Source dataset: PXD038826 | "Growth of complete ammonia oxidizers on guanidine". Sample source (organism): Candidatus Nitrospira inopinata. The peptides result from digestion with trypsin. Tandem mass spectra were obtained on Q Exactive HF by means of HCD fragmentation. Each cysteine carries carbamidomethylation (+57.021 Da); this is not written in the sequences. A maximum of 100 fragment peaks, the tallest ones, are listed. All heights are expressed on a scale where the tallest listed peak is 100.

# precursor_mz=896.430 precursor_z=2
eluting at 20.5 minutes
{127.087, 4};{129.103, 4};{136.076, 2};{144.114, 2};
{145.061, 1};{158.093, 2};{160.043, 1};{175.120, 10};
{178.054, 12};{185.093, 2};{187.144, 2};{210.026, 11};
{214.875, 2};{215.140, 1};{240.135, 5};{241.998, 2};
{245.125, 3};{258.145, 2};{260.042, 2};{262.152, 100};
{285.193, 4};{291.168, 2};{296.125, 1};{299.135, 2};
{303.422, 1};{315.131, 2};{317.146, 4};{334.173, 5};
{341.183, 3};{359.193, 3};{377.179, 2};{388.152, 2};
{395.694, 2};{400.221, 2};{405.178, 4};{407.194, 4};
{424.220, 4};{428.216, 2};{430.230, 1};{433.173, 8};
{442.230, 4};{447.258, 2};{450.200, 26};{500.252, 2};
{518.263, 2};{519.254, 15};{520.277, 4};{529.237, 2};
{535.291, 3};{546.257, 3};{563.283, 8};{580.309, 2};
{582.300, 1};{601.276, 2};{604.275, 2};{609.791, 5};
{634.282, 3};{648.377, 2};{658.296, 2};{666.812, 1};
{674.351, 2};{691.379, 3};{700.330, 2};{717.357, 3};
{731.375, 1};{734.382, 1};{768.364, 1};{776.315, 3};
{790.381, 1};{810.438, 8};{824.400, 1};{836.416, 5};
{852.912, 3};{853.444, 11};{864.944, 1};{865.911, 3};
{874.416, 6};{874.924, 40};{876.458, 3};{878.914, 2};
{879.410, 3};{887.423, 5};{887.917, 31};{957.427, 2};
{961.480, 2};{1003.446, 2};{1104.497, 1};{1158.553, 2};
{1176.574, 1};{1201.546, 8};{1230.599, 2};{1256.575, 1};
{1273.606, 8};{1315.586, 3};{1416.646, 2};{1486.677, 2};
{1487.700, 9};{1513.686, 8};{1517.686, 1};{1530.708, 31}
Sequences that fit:
  [Carbamyl]-TITTNPTTERDAADSR 90%
Mods: carbamylation on the N-terminus
Elemental formula: C70H118N24O31
Calculated monoisotopic mass: 1790.8395 Da
Share of listed intensity explained: 51%
Protein: Response regulatory domain-containing protein (NITINOP_1919, A0A0S4KWT7)
Protein's organism: Candidatus Nitrospira
Order not fixed by the main ion series: P6-E9
Explained peaks:
b1: 145.061
y1-NH3: 158.093
y1: 175.120
int. IT-CO: 187.144
int. IT: 215.140
b2-H2O: 240.135
y2-NH3: 245.125
b2: 258.145
y2: 262.152
int. TTN-H2O: 299.135
int. TTN: 317.146
b3-H2O: 341.183
b3: 359.193
y3: 377.179
int. ITTN: 430.230
b4-H2O: 442.230
y5: 519.254
y11-NH3++: 601.276
y11++: 609.791
y6: 634.282
y12-NH3++: 658.296
y12++: 666.812
int. PTTERD: 700.330
y7: 790.381
y15++: 824.400
precursor-H2O++: 887.423
precursor-NH3++: 887.917
y9-NH3: 1003.446
y10-NH3: 1104.497
y11-NH3: 1201.546
b11-NH3: 1256.575
b11: 1273.606
y12-NH3: 1315.586
y13-NH3: 1416.646
b14-NH3: 1513.686
y14-NH3: 1517.686
b14: 1530.708